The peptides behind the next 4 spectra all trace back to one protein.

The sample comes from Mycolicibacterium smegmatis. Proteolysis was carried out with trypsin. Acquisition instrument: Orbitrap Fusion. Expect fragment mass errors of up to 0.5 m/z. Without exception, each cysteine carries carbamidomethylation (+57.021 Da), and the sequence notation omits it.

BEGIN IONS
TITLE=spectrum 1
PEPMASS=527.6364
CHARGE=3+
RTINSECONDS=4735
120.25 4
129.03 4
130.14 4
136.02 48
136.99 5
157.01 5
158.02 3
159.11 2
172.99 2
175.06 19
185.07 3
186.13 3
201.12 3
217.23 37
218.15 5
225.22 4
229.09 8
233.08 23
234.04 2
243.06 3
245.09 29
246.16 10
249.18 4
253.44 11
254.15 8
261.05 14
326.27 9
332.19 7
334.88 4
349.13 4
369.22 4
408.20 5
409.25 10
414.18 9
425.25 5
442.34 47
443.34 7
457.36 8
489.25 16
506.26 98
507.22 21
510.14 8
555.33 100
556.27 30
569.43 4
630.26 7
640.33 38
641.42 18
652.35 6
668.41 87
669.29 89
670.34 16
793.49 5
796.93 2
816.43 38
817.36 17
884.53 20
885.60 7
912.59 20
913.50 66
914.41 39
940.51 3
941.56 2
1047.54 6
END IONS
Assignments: 129.03: a1 | 136.02: Y immonium | 175.06: y1 | 186.13: b3(2+) | 229.09: y2-17 | 246.16: y2 | 334.88: b6(2+) | 409.25: y3 | 425.25: b4-17 | 442.34: b4 | 443.34: b4+i | 457.36: y7(2+) | 489.25: y4-17 | 506.26: y4 | 507.22: y4+i | 555.33: b5 | 556.27: b5+i | 652.35: y5-17 | 668.41: b6 or b11(2+) | 669.29: y5 | 670.34: y5+i | 816.43: y6 | 817.36: y6+i | 884.53: a8 | 912.59: b8 | 913.50: y7 | 914.41: y7+i
Best match: RITAILPFYPYAR
Match confidence: 0.99

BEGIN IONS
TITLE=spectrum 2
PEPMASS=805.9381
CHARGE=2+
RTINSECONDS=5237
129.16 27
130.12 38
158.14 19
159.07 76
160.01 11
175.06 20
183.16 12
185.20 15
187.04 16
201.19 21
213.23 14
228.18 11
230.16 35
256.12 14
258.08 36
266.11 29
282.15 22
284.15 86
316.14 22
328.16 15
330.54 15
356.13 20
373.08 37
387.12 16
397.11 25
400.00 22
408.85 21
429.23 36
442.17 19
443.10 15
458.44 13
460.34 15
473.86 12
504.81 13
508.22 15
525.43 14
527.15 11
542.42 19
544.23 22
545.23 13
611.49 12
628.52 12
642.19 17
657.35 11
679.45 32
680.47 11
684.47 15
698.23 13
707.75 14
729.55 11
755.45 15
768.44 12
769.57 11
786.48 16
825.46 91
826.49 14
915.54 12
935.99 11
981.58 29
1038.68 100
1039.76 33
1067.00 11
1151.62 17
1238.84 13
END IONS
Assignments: 129.16: y1-18 | 230.16: a2 | 258.08: b2 | 266.11: y2-18 | 284.15: y2 | 373.08: b3 | 397.11: y3 | 442.17: b4-18 | 544.23: y4 | 786.48: b8 | 825.46: y7 | 826.49: y7+i | 981.58: y9 | 1038.68: y10 | 1039.76: y10+i | 1151.62: y11
Best match: WADSLGGVPLAFIHK
Match confidence: 0.99

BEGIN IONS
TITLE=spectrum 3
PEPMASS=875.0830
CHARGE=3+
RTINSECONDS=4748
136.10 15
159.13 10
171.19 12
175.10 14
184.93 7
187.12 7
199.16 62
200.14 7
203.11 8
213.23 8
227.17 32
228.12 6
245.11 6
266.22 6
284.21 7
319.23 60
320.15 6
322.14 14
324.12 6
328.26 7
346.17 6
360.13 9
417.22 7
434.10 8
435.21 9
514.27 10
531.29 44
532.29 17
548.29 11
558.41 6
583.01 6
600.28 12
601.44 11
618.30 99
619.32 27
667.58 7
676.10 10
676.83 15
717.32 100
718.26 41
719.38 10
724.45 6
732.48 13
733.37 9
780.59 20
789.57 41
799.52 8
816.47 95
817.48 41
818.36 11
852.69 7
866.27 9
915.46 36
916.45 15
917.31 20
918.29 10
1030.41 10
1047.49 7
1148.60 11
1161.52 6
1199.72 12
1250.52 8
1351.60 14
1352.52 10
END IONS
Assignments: 136.10: Y immonium | 175.10: y1 | 199.16: a2 | 227.17: b2 | 266.22: y5(2+) | 319.23: y3 | 328.26: b3 | 417.22: y4-17 | 434.10: y4 | 514.27: y5-17 | 531.29: y5 | 532.29: y5+i | 548.29: b5 | 600.28: y6-18 | 618.30: y6 | 619.32: y6+i | 667.58: b12(2+) | 717.32: y7 | 718.26: y7+i | 780.59: b14-18(2+) | 789.57: b14(2+) | 816.47: y8 | 817.48: y8+i | 915.46: y9 | 916.45: y9+i | 1047.49: b19(2+) | 1148.60: y21(2+) | 1161.52: y11
Best match: LLTGYIGEHYADEDMVVVSPDSGR
Match confidence: 0.99

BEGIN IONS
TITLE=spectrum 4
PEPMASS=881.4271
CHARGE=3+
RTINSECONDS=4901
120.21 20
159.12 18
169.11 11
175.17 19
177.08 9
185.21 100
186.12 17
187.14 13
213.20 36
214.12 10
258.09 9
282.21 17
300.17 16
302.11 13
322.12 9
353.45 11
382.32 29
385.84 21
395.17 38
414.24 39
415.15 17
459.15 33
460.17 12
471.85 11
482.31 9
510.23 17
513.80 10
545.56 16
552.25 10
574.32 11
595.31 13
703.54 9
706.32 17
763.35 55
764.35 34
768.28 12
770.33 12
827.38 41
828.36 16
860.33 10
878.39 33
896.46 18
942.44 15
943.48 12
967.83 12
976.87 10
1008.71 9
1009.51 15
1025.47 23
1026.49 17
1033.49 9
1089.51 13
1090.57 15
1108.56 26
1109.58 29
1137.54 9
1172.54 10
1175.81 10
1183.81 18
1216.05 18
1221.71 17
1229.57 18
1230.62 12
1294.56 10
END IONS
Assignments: 120.21: F immonium | 175.17: y1 | 185.21: a2 | 213.20: b2 | 282.21: b3-18 | 300.17: b3 | 322.12: y2 | 385.84: y6(2+) | 414.24: y7(2+) | 459.15: y3 | 460.17: y3+i | 471.85: y8(2+) | 574.32: y4 | 770.33: y6 | 827.38: y7 | 828.36: y7+i | 942.44: y8 | 1008.71: y17(2+) | 1089.51: y9 | 1090.57: b10-18 | 1108.56: b10 | 1172.54: y20(2+) | 1216.05: y21(2+) | 1221.71: b11
Best match: IVSVDLHTDQIQGFFDGPVDHM[+15.9949]R
Match confidence: 0.99

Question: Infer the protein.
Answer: Ribose-phosphate pyrophosphokinase (prs, I7FK71).

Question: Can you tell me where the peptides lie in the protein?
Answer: RITAILPFYPYAR (92-104), IVSVDLHTDQIQGFFDGPVDHMR (132-154), LLTGYIGEHYADEDMVVVSPDSGR (158-181), WADSLGGVPLAFIHK (188-202).

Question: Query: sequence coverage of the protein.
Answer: 75/326 residues (23%).